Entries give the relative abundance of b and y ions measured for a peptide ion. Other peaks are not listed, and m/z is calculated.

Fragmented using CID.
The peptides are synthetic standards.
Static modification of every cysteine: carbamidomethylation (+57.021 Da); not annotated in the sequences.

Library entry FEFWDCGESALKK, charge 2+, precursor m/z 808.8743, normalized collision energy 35
275.208   53 y2
277.118   263 b2
388.292   13 y3
424.187   223 b3
446.731   53 y8++
459.329   39 y4
504.245   66 y9++
546.361   197 y5
597.285   197 y10++
610.266   118 b4
670.819   999 y11++
675.404   53 y6
725.293   276 b5
732.425   197 y7
735.822   184 b12++
885.324   53 b6
892.456   855 y8
942.345   53 b7
1007.483   631 y9
1071.388   53 b8
1158.420   26 b9
1193.562   289 y10
1229.457   66 b10
1340.630   210 y11
1342.541   92 b11
1470.636   66 b12

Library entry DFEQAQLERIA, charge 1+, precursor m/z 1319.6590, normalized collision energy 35
591.241   20 b5
719.299   10 b6
729.425   10 y6
800.462   20 y7
832.384   20 b7
928.521   210 y8
961.426   20 b8
1057.564   20 y9
1117.527   230 b9
1204.632   999 y10
1230.611   90 b10

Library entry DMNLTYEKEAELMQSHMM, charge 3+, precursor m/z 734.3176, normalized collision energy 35
247.075   40 b2
281.099   70 y2
317.128   20 y5++
361.118   100 b3
382.648   60 y6++
418.158   140 y3
439.190   90 y7++
474.202   100 b4
503.711   30 y8++
505.190   390 y4
539.230   30 y9++
562.750   40 b9++
575.249   100 b5
598.269   170 b10++
603.751   30 y10++
633.248   539 y5
662.790   500 b11++
667.799   50 y11++
719.332   999 b12++
764.289   609 y6
784.852   490 b13++
813.852   250 y13++
848.881   390 b14++
864.375   529 y14++
867.355   40 b7
877.373   230 y7
892.398   300 b15++
920.918   150 y15++
960.927   699 b16++
977.939   340 y16++
995.450   30 b8
1006.415   120 y8
1026.447   839 b17++
1077.453   30 y9
1124.493   40 b9
1195.530   50 b10
1206.495   20 y10
1324.573   160 b11
1437.657   50 b12

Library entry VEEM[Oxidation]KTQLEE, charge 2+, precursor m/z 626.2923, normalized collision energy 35
229.118   200 b2
277.103   150 y2
358.161   100 b3
374.198   200 y6++
390.187   150 y3
431.702   50 b7++
488.244   250 b8++
505.196   250 b4
512.237   400 y8++
518.246   250 y4
552.766   999 b9++
576.758   949 y9++
633.291   150 b5
734.339   250 b6
747.388   300 y6
862.398   350 b7
894.424   300 y7
975.482   799 b8
1023.466   549 y8
1104.524   200 b9

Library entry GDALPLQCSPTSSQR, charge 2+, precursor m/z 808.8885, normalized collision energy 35
244.093   10 b3
357.177   50 b4
390.210   10 y3
477.242   20 y4
525.735   20 y9++
567.314   30 b6
578.289   10 y5
630.804   999 y11++
675.342   110 y6
687.346   130 y12++
695.372   60 b7
722.864   40 y13++
762.374   120 y7
855.403   40 b8
922.405   170 y8
942.435   50 b9
1050.463   80 y9
1140.535   20 b11
1163.547   20 y10
1227.567   20 b12
1260.600   430 y11
1442.658   20 b14

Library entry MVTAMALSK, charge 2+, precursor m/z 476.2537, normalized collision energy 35
231.116   250 b2
234.145   20 y2
332.164   40 b3
347.229   10 y3
361.199   20 y7++
403.201   20 b4
418.266   30 y4
534.241   10 b5
549.307   70 y5
605.279   10 b6
620.344   90 y6
718.363   20 b7
721.391   999 y7
820.460   70 y8

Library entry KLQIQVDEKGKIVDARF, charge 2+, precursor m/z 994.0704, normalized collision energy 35
370.245   33 b3
393.224   328 y3
483.329   197 b4
508.251   65 y4
517.311   82 y9++
581.833   33 y10++
607.320   65 y5
611.388   147 b5
690.914   49 b12++
710.456   33 b6
720.404   98 y6
740.448   33 b13++
752.910   49 y13++
797.962   16 b14++
809.452   33 y14++
825.483   229 b7
848.499   65 y7
873.481   82 y15++
905.520   246 y8
911.531   999 b16++
930.023   360 y16++
954.525   82 b8
1033.615   147 y9
1082.620   115 b9
1139.642   33 b10
1162.658   279 y10
1267.737   65 b11
1277.685   164 y11
1376.753   115 y12
1380.821   33 b12
1479.889   49 b13
1504.812   82 y13
1594.916   377 b14
1617.896   65 y14

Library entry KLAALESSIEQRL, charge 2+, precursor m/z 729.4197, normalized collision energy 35
242.186   63 b2
288.203   63 y2
313.223   95 b3
357.213   63 b7++
384.261   127 b4
416.262   444 y3
416.730   48 y7++
457.271   32 b9++
481.251   32 y8++
497.345   301 b5
545.304   365 y4
573.312   32 y10++
585.822   48 b11++
608.830   111 y11++
626.387   365 b6
658.388   190 y5
663.872   729 b12++
665.372   396 y12++
713.419   206 b7
745.420   349 y6
800.451   79 b8
832.452   888 y7
913.535   174 b9
961.495   999 y8
1042.578   301 b10
1074.579   602 y9
1145.616   412 y10
1170.636   63 b11
1216.653   745 y11
1329.737   285 y12

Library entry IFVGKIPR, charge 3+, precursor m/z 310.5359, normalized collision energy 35
136.589   20 y2++
175.119   100 y1
193.132   40 y3++
257.179   20 y4++
261.160   180 b2
272.172   150 y2
273.176   30 b5++
285.690   90 y5++
329.718   20 b6++
335.224   999 y6++
360.228   30 b3
385.256   40 y3
408.758   759 y7++
417.250   30 b4
545.345   30 b5
570.372   10 y5

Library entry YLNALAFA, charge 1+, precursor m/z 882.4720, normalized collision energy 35
391.198   37 b3
462.235   111 b4
575.319   407 b5
606.325   55 y6
646.356   740 b6
719.409   37 y7
793.424   999 b7

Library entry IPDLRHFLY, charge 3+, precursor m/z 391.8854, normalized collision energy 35
182.081   120 y1
211.144   20 b2
295.165   10 y2
326.171   110 b3
366.711   30 b6++
424.742   260 y6++
440.245   120 b7++
482.256   110 y7++
496.787   380 b8++
530.782   999 y8++

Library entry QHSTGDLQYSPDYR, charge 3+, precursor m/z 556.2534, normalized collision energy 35
169.595   23 y2++
175.119   46 y1
227.108   46 y3++
256.117   35 b5++
275.635   105 y4++
313.630   58 b6++
319.151   116 y5++
338.182   279 y2
353.157   35 b3
370.172   151 b7++
400.682   290 y6++
434.201   743 b8++
453.209   70 y3
454.204   58 b4
464.712   174 y7++
511.226   23 b5
515.733   511 b9++
521.254   174 y8++
550.262   999 y4
578.767   23 y9++
607.278   35 y10++
607.775   46 b11++
626.253   58 b6
637.294   523 y5
665.289   116 b12++
701.318   46 y12++
739.337   139 b7
746.821   46 b13++
769.847   23 y13++
800.357   848 y6
867.396   197 b8
928.416   35 y7
1030.459   35 b9
1117.491   23 b10

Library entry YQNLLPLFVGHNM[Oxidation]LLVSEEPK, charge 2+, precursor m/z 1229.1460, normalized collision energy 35
406.172   55 b3
502.251   55 y4
519.256   139 b4
588.302   55 y10++
589.283   250 y5
632.340   166 b5
688.351   83 y6
729.393   55 b6
734.877   28 y13++
801.435   83 y7
808.411   55 y14++
913.479   583 y16++
914.519   166 y8
970.021   111 y17++
989.545   55 b8
1026.564   83 y18++
1043.046   55 b18++
1061.555   83 y9
1083.585   250 y19++
1088.614   139 b9
1107.567   111 b19++
1145.635   55 b10
1147.614   83 y20++
1156.093   83 b20++
1175.598   250 y10
1282.694   111 b11
1312.657   139 y11
1369.678   555 y12
1396.737   55 b12
1468.746   250 y13
1615.815   166 y14
1656.857   55 b14
1728.899   28 y15
1769.941   83 b15
1825.952   999 y16
1869.009   194 b16
1939.036   83 y17

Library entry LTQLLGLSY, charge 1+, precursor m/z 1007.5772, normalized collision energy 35
343.198   20 b3
456.282   50 b4
552.303   90 y5
569.366   150 b5
626.387   200 b6
665.387   50 y6
739.471   999 b7
793.445   50 y7
826.503   679 b8